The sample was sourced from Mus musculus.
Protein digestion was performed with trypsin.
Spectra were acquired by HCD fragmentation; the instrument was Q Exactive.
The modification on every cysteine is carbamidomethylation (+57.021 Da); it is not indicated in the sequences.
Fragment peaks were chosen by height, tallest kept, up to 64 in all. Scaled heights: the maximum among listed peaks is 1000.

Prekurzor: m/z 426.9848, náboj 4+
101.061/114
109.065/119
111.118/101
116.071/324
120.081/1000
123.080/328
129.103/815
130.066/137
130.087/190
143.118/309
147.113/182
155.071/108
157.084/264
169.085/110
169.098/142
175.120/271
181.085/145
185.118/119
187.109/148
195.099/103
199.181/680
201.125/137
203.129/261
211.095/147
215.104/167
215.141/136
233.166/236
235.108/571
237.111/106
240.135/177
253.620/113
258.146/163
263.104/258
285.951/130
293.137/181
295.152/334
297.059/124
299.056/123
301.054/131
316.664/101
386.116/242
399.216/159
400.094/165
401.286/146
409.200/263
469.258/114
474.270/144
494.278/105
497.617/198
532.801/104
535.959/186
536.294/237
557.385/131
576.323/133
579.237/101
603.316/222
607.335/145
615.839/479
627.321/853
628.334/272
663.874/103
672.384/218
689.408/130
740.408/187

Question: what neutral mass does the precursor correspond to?
1703.910 Da, found by subtracting 1.00728 from the m/z and multiplying the difference by 4.

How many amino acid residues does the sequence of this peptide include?
14 amino acid residues.

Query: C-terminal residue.
That is lysine (K).

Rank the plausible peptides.
VDFLKEIEKEAQQK (prob. 0.99)

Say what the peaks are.
147.113: y1
474.270: y4
603.316: y5
615.839: y10²⁺
672.384: y11²⁺
497.617: y12³⁺
535.959: y13³⁺
215.104: b2
129.103: y1-H2O
130.087: y1-NH3
258.146: y2-NH3
663.874: y11-NH3²⁺
607.335: b10-H2O²⁺
187.109: a2
120.081: immonium F
536.294: y13³⁺ isotope

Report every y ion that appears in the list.
y1, y4, y5, y10, y11, y12 and y13.

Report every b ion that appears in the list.
b2.